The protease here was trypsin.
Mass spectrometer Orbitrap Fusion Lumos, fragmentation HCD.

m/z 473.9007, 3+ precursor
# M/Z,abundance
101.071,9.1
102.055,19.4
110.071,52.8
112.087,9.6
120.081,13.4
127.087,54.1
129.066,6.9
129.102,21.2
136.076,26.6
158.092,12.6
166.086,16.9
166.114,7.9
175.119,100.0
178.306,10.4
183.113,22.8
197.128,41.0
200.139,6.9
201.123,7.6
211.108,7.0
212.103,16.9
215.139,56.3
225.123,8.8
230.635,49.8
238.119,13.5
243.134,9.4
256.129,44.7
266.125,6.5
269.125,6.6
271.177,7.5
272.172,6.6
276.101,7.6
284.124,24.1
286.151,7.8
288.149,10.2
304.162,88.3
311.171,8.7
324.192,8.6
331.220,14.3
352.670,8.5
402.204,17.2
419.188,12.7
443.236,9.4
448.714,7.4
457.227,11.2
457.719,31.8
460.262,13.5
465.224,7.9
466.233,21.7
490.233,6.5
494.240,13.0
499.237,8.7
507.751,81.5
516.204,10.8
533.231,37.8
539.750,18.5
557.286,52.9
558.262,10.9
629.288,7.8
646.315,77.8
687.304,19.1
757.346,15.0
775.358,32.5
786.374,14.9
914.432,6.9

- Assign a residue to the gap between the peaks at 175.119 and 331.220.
  With a residue mass of 156.101, arginine (R) matches the gap of 156.101.

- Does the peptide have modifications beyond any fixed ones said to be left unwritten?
  Yes; oxidation on M4.

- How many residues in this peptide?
  It contains 11 residues.

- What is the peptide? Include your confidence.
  {"ELVM(ox)QVEDERR": 0.99}

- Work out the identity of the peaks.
  Imm-Q at 101.071; a1+ at 102.055; Imm-R-NH3 at 112.087; y1-NH3+ at 158.092; y2++ at 166.114; y1+ at 175.119; a2+ at 215.139; b2-H2O+ at 225.123; y3++ at 230.635; b2+ at 243.134; y4++ at 288.149; b3-H2O+ at 324.192; y2+ at 331.220; y5++ at 352.670; y6++ at 402.204; y3-NH3+ at 443.236; y7-H2O++ at 457.227; y7-NH3++ at 457.719; y3+ at 460.262; y7++ at 466.233; y8-CH4SO++ at 507.751; y8++ at 539.750; y4-NH3+ at 558.262; y5-NH3+ at 687.304; y6-NH3+ at 786.374; y7-NH3+ at 914.432

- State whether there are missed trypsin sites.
  Missed cleavages: 1; C-terminal to R10.

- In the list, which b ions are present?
  b2.